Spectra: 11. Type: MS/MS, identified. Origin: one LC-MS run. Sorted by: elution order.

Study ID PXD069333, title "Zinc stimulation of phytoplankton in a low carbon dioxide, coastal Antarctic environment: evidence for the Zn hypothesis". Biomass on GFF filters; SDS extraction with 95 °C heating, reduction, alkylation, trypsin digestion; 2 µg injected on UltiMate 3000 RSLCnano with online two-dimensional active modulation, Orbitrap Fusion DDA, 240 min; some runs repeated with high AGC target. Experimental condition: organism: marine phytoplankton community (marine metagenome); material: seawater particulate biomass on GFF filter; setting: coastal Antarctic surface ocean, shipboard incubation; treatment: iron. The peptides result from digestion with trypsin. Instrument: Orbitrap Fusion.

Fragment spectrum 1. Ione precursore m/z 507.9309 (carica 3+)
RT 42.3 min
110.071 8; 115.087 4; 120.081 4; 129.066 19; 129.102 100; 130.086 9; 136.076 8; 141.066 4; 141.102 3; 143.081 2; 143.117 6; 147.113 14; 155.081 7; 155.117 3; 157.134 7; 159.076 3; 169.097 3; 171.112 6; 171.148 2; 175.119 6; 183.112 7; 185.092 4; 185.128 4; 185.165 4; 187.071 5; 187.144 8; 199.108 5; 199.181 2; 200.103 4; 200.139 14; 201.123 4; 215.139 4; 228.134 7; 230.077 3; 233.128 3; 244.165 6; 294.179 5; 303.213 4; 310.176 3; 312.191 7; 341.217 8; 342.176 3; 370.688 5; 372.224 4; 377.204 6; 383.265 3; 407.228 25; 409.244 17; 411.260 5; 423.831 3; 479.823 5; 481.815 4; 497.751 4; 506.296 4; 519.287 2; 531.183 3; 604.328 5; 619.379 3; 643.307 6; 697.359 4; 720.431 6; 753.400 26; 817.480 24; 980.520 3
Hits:
1. GAADGGLNIPHSEKR [99%]
Matched intensity: 17%
Bonds covered: 8 of 14
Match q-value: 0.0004
Fragment annotation: 110.07 [immonium H]; 129.07 [b2]; 175.12 [y1]; 200.10 [b3]; 303.21 [y2]; 377.20 [y6^2+]; 519.29 [y4]; 604.33 [y11^2+]; 697.36 [y13^2+]; 753.40 [y6]; 980.52 [y8]

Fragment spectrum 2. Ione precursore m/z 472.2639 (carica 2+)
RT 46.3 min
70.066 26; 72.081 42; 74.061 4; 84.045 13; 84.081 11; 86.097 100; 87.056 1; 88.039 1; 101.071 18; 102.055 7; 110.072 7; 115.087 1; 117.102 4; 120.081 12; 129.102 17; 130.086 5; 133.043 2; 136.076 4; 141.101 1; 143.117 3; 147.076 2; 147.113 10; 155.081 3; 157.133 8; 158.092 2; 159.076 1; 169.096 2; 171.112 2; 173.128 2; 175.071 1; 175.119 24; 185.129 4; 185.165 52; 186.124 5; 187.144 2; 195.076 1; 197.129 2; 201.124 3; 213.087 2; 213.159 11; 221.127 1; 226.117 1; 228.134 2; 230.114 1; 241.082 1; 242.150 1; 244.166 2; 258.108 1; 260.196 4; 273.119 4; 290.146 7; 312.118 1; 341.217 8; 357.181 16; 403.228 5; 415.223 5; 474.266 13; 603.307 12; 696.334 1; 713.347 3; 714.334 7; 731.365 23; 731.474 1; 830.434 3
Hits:
1. LVQEALDR [98%]
Matched intensity: 71%
Bonds covered: 7 of 7
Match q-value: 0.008
Fragment annotation: 72.08 [immonium V]; 84.05 [immonium E-H2O]; 86.10 [immonium L/I]; 88.04 [immonium D]; 101.07 [immonium Q]; 102.06 [immonium E]; 157.13 [internal AL-CO]; 158.09 [y1-NH3]; 175.12 [y1]; 185.13 [internal AL]; 185.17 [a2]; 213.16 [b2]; 228.13 [internal VQ]; 230.11 [internal QE-CO]; 258.11 [internal QE]; 273.12 [y2-NH3]; 290.15 [y2]; 341.22 [b3]; 357.18 [y6-H2O^2+]; 403.23 [y3]; 474.27 [y4]; 603.31 [y5]; 714.33 [y6-NH3]; 731.37 [y6]; 830.43 [y7]

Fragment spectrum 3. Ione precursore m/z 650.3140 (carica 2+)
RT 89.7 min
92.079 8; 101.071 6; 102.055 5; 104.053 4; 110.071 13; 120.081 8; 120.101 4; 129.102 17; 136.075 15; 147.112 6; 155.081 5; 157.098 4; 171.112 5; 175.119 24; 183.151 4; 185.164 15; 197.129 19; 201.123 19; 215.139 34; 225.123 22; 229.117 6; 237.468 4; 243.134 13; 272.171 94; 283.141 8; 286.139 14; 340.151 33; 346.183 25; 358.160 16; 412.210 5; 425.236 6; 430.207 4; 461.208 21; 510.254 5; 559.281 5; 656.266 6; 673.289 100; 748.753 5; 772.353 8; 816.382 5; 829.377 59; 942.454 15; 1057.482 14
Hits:
1. ELDIGVPDDNGR [99%]
Matched intensity: 68%
Bonds covered: 8 of 11
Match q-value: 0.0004
Fragment annotation: 102.06 [a1]; 129.10 [internal GV-CO]; 157.10 [internal GV]; 171.11 [internal IG]; 175.12 [y1]; 197.13 [internal VP]; 201.12 [internal LD-CO]; 215.14 [a2]; 225.12 [b2-H2O]; 229.12 [internal LD]; 243.13 [b2]; 286.14 [internal DIG]; 340.15 [b3-H2O]; 346.18 [y3]; 358.16 [b3]; 461.21 [y4]; 510.25 [b5-H2O]; 656.27 [y6-NH3]; 673.29 [y6]; 772.35 [y7]; 829.38 [y8]; 942.45 [y9]; 1057.48 [y10]

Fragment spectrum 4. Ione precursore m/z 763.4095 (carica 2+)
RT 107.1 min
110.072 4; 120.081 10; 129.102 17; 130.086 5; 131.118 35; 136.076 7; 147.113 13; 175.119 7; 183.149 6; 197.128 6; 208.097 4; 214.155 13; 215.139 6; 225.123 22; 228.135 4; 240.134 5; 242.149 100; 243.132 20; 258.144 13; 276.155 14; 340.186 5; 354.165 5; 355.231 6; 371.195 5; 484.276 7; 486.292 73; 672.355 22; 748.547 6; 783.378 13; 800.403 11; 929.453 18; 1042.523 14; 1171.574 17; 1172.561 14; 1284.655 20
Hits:
1. IQIELEQGEPIEK [99%]
Matched intensity: 78%
Bonds covered: 9 of 12
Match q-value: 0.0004
Fragment annotation: 129.10 [y1-H2O]; 130.09 [y1-NH3]; 147.11 [y1]; 214.16 [a2]; 215.14 [internal IE-CO]; 225.12 [b2-NH3]; 242.15 [b2]; 243.13 [internal IE]; 258.14 [y2-H2O]; 276.16 [y2]; 340.19 [internal EPI]; 355.23 [b3]; 484.28 [b4]; 486.29 [y4]; 672.36 [y6]; 783.38 [y7-NH3]; 800.40 [y7]; 929.45 [y8]; 1042.52 [y9]; 1171.57 [y10]; 1284.66 [y11]

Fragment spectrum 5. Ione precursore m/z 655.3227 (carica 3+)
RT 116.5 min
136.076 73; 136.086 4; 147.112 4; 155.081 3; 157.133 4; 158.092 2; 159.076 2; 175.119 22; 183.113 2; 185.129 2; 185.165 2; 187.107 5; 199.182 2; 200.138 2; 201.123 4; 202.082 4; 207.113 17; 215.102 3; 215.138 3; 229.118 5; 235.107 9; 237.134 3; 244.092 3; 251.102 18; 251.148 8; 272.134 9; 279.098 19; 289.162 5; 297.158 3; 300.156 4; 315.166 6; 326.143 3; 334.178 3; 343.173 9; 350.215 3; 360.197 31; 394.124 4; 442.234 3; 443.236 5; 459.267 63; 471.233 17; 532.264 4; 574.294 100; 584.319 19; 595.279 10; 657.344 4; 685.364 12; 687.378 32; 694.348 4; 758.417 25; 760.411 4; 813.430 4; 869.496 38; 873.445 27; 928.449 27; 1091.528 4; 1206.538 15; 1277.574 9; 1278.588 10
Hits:
1. RTGLSTEQM(+15.99)ADAINDGLR [85%]
2. anything else [15%]
Matched intensity: 33%
Bonds covered: 6 of 17
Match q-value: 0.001
Fragment annotation: 158.09 [b3^2+]; 175.12 [y1]; 300.16 [internal DAI]; 574.29 [y5]; 687.38 [y6]; 758.42 [y7]; 873.45 [b8]; 1206.54 [b11]; 1277.57 [b12]; 1278.59 [b12 isotope]

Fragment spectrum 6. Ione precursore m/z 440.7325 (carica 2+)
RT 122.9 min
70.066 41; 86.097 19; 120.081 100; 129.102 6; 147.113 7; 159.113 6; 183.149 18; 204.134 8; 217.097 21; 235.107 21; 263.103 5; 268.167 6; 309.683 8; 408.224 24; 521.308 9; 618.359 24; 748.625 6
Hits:
1. FDPLGFGK [99%]
Matched intensity: 85%
Bonds covered: 5 of 7
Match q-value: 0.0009
Fragment annotation: 70.07 [immonium P]; 86.10 [immonium L/I]; 120.08 [immonium F]; 129.10 [y1-H2O]; 147.11 [y1]; 204.13 [y2]; 235.11 [a2]; 263.10 [b2]; 268.17 [internal PLG]; 309.68 [y6^2+]; 408.22 [y4]; 521.31 [y5]; 618.36 [y6]

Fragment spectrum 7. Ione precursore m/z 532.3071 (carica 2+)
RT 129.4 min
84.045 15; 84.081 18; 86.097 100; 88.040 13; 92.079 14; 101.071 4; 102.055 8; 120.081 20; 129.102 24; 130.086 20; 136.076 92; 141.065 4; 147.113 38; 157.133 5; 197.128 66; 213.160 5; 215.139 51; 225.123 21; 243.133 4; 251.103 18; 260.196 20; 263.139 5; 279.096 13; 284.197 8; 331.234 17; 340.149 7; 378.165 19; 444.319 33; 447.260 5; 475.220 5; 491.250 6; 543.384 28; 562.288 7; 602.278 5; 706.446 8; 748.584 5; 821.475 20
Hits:
1. ELDYVLAIK [99%]
Matched intensity: 83%
Bonds covered: 7 of 8
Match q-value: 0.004
Fragment annotation: 84.05 [immonium E-H2O]; 84.08 [immonium K-NH3]; 86.10 [immonium L/I]; 88.04 [immonium D]; 102.06 [a1]; 129.10 [y1-H2O]; 130.09 [y1-NH3]; 136.08 [immonium Y]; 147.11 [y1]; 213.16 [internal VL]; 215.14 [a2]; 225.12 [b2-H2O]; 243.13 [b2]; 251.10 [internal DY-CO]; 260.20 [y2]; 263.14 [internal YV]; 279.10 [internal DY]; 284.20 [internal VLA]; 331.23 [y3]; 340.15 [b3-H2O]; 378.17 [internal DYV]; 444.32 [y4]; 447.26 [internal YVLA]; 491.25 [internal LDYV]; 543.38 [y5]; 602.28 [b5-H2O]; 706.45 [y6]; 821.48 [y7]

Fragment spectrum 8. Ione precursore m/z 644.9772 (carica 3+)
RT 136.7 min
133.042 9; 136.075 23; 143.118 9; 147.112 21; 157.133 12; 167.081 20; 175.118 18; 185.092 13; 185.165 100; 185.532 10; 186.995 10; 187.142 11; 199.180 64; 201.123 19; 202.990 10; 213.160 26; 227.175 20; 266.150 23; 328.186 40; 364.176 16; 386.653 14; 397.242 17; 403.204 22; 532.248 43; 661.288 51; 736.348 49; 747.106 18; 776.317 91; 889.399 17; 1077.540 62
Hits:
1. ILPSVIC(+57.02)C(+57.02)TLDEENNR [90%]
Matched intensity: 41%
Bonds covered: 7 of 15
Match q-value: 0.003
Fragment annotation: 133.04 [immonium C(cam)]; 175.12 [y1]; 199.18 [a2]; 227.18 [b2]; 397.24 [internal LPSV]; 403.20 [y3]; 532.25 [y4]; 661.29 [y5]; 776.32 [y6]; 889.40 [y7]

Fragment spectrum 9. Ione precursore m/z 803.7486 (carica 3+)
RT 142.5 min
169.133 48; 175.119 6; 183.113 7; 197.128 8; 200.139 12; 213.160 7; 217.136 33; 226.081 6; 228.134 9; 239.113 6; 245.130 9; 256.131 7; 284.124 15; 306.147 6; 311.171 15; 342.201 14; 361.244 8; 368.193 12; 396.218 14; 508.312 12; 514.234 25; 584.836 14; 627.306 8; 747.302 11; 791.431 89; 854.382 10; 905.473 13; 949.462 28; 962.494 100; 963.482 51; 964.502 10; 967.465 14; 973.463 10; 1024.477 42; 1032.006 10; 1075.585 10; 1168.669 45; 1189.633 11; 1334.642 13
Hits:
1. LMNQEHTIGPVNIGNPGEFTIK [99%]
Matched intensity: 68%
Bonds covered: 10 of 21
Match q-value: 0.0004
Fragment annotation: 169.13 [internal PV-CO]; 197.13 [internal PV]; 200.14 [internal NI-CO]; 217.14 [a2]; 228.13 [internal NI]; 239.11 [internal HT]; 245.13 [b2]; 284.12 [internal PGE]; 311.17 [internal PVN]; 361.24 [y3]; 368.19 [internal GPVN]; 396.22 [y7^2+]; 508.31 [y4]; 791.43 [y7]; 854.38 [b7]; 905.47 [y8]; 949.46 [b8-H2O]; 962.49 [y9]; 967.47 [b8]; 1024.48 [b9]; 1075.59 [y10]; 1334.64 [b12]

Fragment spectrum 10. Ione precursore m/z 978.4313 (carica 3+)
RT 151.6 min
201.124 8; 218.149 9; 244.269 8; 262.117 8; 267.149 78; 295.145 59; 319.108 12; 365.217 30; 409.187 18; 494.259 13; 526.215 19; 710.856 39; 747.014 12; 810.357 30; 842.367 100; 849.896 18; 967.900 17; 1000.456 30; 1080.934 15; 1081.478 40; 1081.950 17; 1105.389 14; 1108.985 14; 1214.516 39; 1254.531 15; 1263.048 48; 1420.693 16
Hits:
1. FFNPPDTDGEDYDGGRDEEALVEFAK [90%]
Matched intensity: 75%
Bonds covered: 9 of 25
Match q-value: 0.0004
Fragment annotation: 201.12 [y2-NH3]; 218.15 [y2]; 262.12 [internal FN]; 267.15 [a2]; 295.15 [b2]; 365.22 [y3]; 409.19 [b3]; 494.26 [y4]; 526.22 [internal PPDTD]; 710.86 [y13^2+]; 842.37 [y23^3+]; 849.90 [y15^2+]; 1000.46 [y18^2+]; 1214.52 [y22^2+]; 1254.53 [y23-NH3^2+]; 1263.05 [y23^2+]; 1420.69 [y13]

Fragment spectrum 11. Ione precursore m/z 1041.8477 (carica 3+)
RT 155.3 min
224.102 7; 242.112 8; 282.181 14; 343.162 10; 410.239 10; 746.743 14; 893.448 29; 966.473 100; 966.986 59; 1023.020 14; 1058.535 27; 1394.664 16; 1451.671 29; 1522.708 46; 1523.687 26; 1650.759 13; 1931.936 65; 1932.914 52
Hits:
1. GTTTGYDQAIALPALQAGGDESLFNENNKK [90%]
Matched intensity: 71%
Bonds covered: 8 of 29
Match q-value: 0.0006
Fragment annotation: 242.11 [b3-H2O]; 282.18 [internal ALP]; 343.16 [b4-H2O]; 410.24 [internal PALQ]; 893.45 [y7]; 966.47 [y18^2+]; 1023.02 [y19^2+]; 1058.54 [y20^2+]; 1394.66 [y12]; 1451.67 [y13]; 1522.71 [y14]; 1650.76 [y15]; 1931.94 [y18]